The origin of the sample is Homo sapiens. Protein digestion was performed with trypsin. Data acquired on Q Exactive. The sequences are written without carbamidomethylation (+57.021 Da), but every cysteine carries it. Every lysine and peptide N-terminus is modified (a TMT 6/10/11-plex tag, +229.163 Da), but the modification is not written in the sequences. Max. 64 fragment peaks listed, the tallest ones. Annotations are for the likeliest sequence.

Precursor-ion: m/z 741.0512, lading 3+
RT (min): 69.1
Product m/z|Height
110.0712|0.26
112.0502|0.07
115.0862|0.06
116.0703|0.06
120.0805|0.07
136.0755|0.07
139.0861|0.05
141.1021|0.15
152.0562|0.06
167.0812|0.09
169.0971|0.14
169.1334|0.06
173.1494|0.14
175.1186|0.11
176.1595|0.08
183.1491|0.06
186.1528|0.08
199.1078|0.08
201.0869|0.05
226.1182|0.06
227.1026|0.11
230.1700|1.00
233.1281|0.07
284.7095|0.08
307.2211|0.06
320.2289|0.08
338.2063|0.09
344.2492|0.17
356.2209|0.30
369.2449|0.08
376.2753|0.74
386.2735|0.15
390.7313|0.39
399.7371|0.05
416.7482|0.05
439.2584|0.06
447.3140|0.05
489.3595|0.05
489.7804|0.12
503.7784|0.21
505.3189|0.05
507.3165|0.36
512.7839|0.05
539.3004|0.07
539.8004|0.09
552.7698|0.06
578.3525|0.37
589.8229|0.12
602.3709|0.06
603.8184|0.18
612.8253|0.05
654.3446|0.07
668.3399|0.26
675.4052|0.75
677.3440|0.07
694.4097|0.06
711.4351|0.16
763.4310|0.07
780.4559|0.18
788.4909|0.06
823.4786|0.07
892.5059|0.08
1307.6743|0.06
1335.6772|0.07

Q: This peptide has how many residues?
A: Its length is 15 residues.

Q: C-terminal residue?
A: The residue is lysine (K).

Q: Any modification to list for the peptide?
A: Yes. Modification(s): phosphorylation on S5.

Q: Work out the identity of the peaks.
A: 141.1021 (int. PA-CO), 169.0971 (int. PA), 199.1078 (int. PE-CO), 201.0869 (int. EA), 227.1026 (int. PE), 230.1700 (intact tag), 338.2063 (y4 2+), 356.2209 (b4 2+), 376.2753 (y1), 386.2735 (b1), 390.7313 (b5-H3PO4 2+), 439.2584 (b6-H3PO4 2+), 503.7784 (b7-H3PO4 2+), 507.3165 (y2), 539.3004 (b8-H3PO4 2+), 539.8004 (b8-H3PO4 2+ 13C), 552.7698 (b7 2+), 578.3525 (y3), 603.8184 (b9-H3PO4 2+), 668.3399 (b10-H3PO4 2+), 675.4052 (y4), 694.4097 (b4-NH3), 711.4351 (b4), 780.4559 (b5-H3PO4), 788.4909 (y5), 1335.6772 (b10-H3PO4)

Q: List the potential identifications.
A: RPLDS(+79.97)PEAEELPAMK (almost certain, 99%)

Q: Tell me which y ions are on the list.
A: y1, y2, y3, y4 and y5.

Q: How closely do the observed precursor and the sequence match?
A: The theoretical m/z is 741.0495, which gives an error of +2.3 ppm.

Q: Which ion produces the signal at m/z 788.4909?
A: m/z 788.4909, ion y5, the last 5 residues (LPAMK), charge 1+.

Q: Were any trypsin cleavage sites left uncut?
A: No site was missed.